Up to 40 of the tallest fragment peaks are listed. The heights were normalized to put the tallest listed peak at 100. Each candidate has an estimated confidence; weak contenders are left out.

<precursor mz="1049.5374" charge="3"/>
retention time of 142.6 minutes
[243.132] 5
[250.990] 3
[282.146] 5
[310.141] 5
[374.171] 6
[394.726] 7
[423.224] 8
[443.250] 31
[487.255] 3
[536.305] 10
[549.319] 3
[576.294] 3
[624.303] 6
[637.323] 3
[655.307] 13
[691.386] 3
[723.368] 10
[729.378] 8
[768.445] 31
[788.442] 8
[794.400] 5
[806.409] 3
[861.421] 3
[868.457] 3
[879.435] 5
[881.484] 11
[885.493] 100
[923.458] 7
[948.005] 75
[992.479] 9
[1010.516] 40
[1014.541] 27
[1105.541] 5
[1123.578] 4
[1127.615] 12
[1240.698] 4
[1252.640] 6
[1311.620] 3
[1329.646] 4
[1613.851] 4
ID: AFLEYVAESLEPPSPFELLEPPAAGGFLR [high]
Formula: C149H220N32O43
Calculated mass: 3145.6012 Da
Precursor error: -3.4 ppm
Cleavages seen: 14 of 28
Residues whose order the peaks leave open: A1-Y5, S9-L10, P12-S14, P15-E17, G25-R29
Matched peaks:
885.493: y9
948.005: y18++
443.250: y9++
1014.541: y10
655.307: int(PPSPFE)
1127.615: y11
723.368: b6
992.479: b9-H2O
788.442: y8
729.378: int(PFELLE)
923.458: b8
394.726: y8++
624.303: b5
374.171: int(PFE)
1105.541: b10-H2O
243.132: int(LE)
282.146: int(PPS)
794.400: b7
1240.698: y12
1123.578: b10
1613.851: y15
868.457: y9-NH3
549.319: y5
691.386: y7
487.255: int(PFEL)

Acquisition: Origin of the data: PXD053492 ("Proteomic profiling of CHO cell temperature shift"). Origin (species): Cricetulus griseus. Sample conditions: strain: CHO-K1 (monoclonal antibody producing); material: cells; medium: SFM-II; treatment: 37 °C (no shift). Proteolysis: trypsin. Fragmentation: HCD; instrument: Orbitrap Eclipse.